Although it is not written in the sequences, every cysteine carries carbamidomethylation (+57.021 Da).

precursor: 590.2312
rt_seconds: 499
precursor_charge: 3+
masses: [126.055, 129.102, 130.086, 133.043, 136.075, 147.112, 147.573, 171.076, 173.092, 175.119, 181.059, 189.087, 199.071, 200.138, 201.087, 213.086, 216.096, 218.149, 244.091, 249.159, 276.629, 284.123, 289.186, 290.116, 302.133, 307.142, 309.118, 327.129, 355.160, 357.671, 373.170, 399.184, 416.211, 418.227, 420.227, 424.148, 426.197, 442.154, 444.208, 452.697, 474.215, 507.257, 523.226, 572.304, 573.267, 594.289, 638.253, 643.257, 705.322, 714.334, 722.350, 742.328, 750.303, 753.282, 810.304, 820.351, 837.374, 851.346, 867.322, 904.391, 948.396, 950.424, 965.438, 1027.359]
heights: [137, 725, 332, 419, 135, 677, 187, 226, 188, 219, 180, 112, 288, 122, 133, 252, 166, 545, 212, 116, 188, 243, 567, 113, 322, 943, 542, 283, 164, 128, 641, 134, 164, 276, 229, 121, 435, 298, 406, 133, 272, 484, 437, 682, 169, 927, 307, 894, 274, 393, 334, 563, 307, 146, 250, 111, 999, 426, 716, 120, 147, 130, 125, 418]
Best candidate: RPDGCGVCGGDDSTCR (0.99)
Modifications: only the fixed ones | Formula: C64H105N25O28S3 | Precursor error: -0.3 ppm | Matched intensity: 22% | Bonds covered: 8 of 15 | Organism: Homo sapiens | Observed mass: 1767.672 Da | Order not fixed by the main ion series: R1-G6, S13-C15
Assigned peaks: 133.043: imm. C(cam), 175.119: y1, 523.226: y4, 638.253: y5, 643.257: b6, 714.334: a7, 742.328: b7, 753.282: y6, 810.304: y7, 867.322: y8, 1027.359: y9

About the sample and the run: Sample species: Homo sapiens. Experimental condition: material: cord blood serum; clinical group: HLA-conferred type 1 diabetes risk; time: birth. Peptides were generated by digestion with trypsin. Instrument = Q Exactive HF; fragmentation = HCD.